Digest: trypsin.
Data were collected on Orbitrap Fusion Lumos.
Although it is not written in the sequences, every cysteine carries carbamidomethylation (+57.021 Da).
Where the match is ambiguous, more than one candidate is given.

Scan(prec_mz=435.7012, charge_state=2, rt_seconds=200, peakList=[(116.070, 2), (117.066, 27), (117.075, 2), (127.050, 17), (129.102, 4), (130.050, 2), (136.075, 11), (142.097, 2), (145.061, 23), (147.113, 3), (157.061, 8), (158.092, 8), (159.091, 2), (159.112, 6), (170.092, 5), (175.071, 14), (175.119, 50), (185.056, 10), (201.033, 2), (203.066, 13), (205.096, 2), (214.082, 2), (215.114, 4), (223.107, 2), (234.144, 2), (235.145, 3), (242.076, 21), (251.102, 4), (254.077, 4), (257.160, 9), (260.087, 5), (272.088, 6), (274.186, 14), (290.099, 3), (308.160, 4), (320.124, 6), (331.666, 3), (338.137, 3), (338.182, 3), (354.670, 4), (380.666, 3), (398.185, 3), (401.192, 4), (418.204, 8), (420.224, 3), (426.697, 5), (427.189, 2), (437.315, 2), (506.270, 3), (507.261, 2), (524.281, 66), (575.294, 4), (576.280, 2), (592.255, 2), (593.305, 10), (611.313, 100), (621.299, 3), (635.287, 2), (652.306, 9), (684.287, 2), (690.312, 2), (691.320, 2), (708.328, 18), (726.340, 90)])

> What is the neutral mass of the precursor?
In daltons, 869.388, from (m/z − 1.00728) × 2.

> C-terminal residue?
R = arginine.

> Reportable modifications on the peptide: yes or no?
Negative.

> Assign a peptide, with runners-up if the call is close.
GSDSSYVR - 0.99

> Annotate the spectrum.
117.066 a2
127.050 b2-18
136.075 imm(Y)
145.061 b2
157.061 int(SS-18)
158.092 y1-17
175.071 int(SS)
175.119 y1
185.056 int(SD-18)
203.066 int(SD)
223.107 int(SY-28)
242.076 b3-18
251.102 int(SY)
257.160 y2-17
260.087 b3
272.088 int(SDS-18)
274.186 y2
290.099 int(SDS)
320.124 int(SSY-18)
338.137 int(SSY)
354.670 y6-18^2
398.185 y7-18^2
420.224 y3-17
426.697 prec-18^2
427.189 prec-17^2
506.270 y4-18
524.281 y4
593.305 y5-18
611.313 y5
708.328 y6-18
726.340 y6

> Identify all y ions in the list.
y1, y2, y4, y5 and y6.

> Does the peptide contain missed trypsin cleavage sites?
Count: 0.

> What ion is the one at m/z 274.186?
Ion: y2. m/z: 274.186. Corresponds to the last 2 residues (VR), charge 1+.

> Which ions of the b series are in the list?
b2 and b3.